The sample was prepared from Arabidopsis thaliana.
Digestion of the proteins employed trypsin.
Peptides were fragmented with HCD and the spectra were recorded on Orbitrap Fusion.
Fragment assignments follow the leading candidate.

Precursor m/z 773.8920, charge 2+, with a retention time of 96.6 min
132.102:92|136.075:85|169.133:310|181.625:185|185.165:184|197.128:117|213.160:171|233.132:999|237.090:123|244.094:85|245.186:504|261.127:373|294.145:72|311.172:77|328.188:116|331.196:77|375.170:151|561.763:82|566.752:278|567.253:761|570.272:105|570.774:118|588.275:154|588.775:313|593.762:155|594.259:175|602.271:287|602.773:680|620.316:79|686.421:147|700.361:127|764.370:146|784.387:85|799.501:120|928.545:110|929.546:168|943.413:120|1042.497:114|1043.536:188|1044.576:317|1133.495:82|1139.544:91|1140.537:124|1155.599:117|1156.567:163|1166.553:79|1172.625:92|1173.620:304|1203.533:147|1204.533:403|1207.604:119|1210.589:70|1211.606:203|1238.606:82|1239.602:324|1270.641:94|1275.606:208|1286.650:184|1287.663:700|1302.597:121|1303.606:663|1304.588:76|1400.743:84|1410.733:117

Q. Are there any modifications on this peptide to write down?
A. Yes, the peptide has oxidation on M1.

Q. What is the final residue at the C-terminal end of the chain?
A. L/I = leucine or isoleucine.

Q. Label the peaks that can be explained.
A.
y1+ 132.102
y2+ 245.186
y6+ 686.421
y7+ 799.501
y8+ 928.545
y10+ 1172.625
y11+ 1286.650
b2+ 261.127
b3+ 375.170
b9++ 566.752
b10+ 1203.533
b10++ 602.271
b11+ 1302.597
y10-NH3+ 1155.599
b2-CH4SO+ 197.128
b3-CH4SO+ 311.172
b10-NH3++ 593.762
b11-CH4SO+ 1238.606
a2+ 233.132
b10-NH3++ M+1 594.259

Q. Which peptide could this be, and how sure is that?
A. M[Oxidation]LNEDELRDAVLL
Chance of being right: 0.99

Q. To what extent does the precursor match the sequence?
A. The calculated m/z is 773.8927, so the error is -0.9 ppm.

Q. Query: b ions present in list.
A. b2, b3, b9, b10 and b11.